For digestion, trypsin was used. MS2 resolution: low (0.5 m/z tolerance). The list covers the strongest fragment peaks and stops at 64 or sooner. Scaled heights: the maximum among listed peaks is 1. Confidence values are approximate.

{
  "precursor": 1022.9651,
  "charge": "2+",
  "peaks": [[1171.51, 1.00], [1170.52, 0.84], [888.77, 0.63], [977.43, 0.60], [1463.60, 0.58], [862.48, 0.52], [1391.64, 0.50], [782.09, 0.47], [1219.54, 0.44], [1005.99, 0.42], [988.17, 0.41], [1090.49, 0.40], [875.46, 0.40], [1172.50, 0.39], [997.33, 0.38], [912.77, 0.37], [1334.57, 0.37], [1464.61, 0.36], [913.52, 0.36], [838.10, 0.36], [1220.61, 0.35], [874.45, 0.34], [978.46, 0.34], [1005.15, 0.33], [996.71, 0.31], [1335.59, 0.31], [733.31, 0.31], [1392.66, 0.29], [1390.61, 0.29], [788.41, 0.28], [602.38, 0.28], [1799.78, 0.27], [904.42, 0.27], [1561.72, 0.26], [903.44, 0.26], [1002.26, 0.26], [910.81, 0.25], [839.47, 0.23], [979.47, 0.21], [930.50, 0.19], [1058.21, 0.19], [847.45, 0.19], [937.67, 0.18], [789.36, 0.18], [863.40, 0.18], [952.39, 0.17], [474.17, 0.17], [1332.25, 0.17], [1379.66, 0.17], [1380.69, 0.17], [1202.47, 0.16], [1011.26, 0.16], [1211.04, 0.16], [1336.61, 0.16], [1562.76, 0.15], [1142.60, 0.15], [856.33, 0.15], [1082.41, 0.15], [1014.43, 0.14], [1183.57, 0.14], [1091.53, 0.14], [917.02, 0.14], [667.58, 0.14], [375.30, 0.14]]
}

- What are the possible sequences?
  GYFDVEDEIDEMKVEAR - confident, 99%

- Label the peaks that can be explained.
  [(375.30, "y3"), (474.17, "y4"), (602.38, "y5"), (733.31, "y6"), (782.09, "y13^2"), (839.47, "y14^2"), (862.48, "y7"), (863.40, "y7 isotope"), (912.77, "y15^2"), (977.43, "y8"), (978.46, "y8 isotope"), (1090.49, "y9"), (1091.53, "y9 isotope"), (1183.57, "b10"), (1202.47, "y10-NH3"), (1219.54, "y10"), (1220.61, "y10 isotope"), (1334.57, "y11"), (1335.59, "y11 isotope"), (1463.60, "y12"), (1464.61, "y12 isotope"), (1799.78, "b15")]

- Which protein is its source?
  Solute carrier family 2, facilitated glucose transporter member 1 (CGI_10027842, K1QTP5), residues 315 to 331 (shared; other genes: 1).

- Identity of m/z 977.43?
  The peak at m/z 977.43 is assigned to y8, which represents the last 8 residues (DEMKVEAR), charge 1+.

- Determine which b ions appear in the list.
  b10 and b15.

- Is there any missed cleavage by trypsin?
  The chain stayed uncut after K13, which makes 1.